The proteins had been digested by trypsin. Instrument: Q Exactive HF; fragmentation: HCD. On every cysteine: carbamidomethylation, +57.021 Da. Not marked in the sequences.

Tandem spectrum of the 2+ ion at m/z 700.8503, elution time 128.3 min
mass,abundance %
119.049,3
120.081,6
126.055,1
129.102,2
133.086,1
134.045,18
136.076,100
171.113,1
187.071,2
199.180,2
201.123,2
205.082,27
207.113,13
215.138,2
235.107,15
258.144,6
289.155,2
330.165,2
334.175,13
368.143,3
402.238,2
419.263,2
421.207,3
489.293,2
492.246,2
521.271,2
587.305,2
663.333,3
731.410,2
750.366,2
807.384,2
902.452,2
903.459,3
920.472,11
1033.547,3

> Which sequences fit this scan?
IGYITDLSGLYAD
Probability: 99%

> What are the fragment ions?
134.045 is y1, 136.076 is imm. Y, 171.113 is b2, 187.071 is y2-H2O, 201.123 is int. LS, 205.082 is y2, 207.113 is int. YA-CO, 215.138 is int. IT, 235.107 is int. YA, 258.144 is int. LSG, 330.165 is int. ITD, 334.175 is b3, 368.143 is y3, 421.207 is int. SGLY, 663.333 is b6, 902.452 is b9-H2O, 920.472 is b9, 1033.547 is b10

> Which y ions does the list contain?
y1, y2 and y3.

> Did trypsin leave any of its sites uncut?
No site was missed.